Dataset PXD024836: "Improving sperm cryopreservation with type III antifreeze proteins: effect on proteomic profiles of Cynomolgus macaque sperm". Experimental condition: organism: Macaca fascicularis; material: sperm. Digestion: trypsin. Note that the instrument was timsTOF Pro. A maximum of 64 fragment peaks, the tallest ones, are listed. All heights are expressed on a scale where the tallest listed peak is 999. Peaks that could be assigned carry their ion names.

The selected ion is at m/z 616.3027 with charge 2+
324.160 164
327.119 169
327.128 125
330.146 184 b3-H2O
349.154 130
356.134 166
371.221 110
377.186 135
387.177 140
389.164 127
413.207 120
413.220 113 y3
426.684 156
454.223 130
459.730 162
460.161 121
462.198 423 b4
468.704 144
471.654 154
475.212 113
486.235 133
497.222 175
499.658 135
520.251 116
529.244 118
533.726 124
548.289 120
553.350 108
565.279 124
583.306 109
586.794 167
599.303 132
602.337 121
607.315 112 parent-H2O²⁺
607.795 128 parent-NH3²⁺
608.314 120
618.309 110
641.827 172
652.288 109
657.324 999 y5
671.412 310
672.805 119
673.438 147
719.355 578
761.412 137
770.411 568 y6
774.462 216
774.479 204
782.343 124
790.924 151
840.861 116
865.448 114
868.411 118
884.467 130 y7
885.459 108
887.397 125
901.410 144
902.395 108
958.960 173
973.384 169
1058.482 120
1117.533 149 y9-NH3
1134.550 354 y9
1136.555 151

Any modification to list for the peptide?
None to report.

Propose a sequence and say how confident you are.
PSYNIPFHEK
Confidence: 0.98
Also possible: nothing close

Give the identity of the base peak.
m/z 657.324, ion y5, the last 5 residues (PFHEK), charge 1+.

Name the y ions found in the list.
y3, y5, y6, y7 and y9.

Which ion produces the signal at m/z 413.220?
At m/z 413.220 the ion is y3, which denotes the last 3 residues (HEK), charge 1+.